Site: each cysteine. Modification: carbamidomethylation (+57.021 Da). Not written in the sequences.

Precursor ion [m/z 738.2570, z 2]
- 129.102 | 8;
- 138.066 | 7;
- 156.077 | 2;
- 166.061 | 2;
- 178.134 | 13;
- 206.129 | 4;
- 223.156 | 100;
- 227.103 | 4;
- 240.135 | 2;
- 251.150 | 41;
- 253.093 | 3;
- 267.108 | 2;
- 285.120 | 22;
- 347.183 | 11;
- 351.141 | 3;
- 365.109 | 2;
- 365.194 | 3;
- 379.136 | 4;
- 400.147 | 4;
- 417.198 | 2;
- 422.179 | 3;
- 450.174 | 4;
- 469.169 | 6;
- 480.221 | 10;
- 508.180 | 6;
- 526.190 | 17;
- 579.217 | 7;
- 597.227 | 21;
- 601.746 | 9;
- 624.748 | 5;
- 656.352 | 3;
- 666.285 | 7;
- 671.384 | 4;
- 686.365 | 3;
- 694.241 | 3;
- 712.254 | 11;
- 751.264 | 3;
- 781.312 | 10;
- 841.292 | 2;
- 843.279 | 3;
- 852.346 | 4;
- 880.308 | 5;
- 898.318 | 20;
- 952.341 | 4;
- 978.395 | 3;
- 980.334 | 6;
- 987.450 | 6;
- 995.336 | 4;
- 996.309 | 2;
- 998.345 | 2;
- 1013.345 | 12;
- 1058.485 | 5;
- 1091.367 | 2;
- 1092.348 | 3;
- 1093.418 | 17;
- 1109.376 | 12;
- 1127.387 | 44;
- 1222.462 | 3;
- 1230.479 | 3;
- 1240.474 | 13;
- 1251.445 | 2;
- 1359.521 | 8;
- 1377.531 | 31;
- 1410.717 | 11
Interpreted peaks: 223.156 -> a2; 251.150 -> b2; 253.093 -> int. DH; 267.108 -> y2-H2O; 285.120 -> y2; 347.183 -> b3-H2O; 365.194 -> b3; 400.147 -> y3; 469.169 -> y4-H3PO4; 480.221 -> b4; 526.190 -> y5-H3PO4; 597.227 -> y6-H3PO4; 666.285 -> b6; 712.254 -> y7-H3PO4; 781.312 -> b7; 841.292 -> y8-H3PO4; 852.346 -> b8; 898.318 -> y9-H3PO4; 978.395 -> b10-H3PO4; 1013.345 -> y10-H3PO4; 1093.418 -> b11-H3PO4; 1127.387 -> y11-H3PO4; 1230.479 -> b12-H3PO4; 1240.474 -> y12-H3PO4
Peptide candidates:
- HINDGEDAGS(+79.97)DHE [99%]
Modifications: phosphorylation on S10 | Formula: C54H79N18O29P | Share of listed intensity explained: 65% | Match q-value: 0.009 | Protein match: Large ribosomal subunit protein eL22 (rpl-22, P52819) | Organism: Caenorhabditis elegans | Residues whose order the peaks leave open: H1-I2, G5-E6, G9-S10, H12-E13

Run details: This sample is of Caenorhabditis elegans origin. Recorded for this sample: strain: syp-4::ha(ie29); gfp::cosa-1(meIs8); genotype: HA-tagged SYP-4, GFP-tagged COSA-1; material: meiotic nuclei from germline; time: young adult (48 hours after L1); medium: peptone-enriched nematode growth medium with E. coli OP50; treatment: bait: anti-HA antibody (SYP-4::HA); extract: anti-HA immunoprecipitation, in-gel digestion. Protease for the digest: chymotrypsin.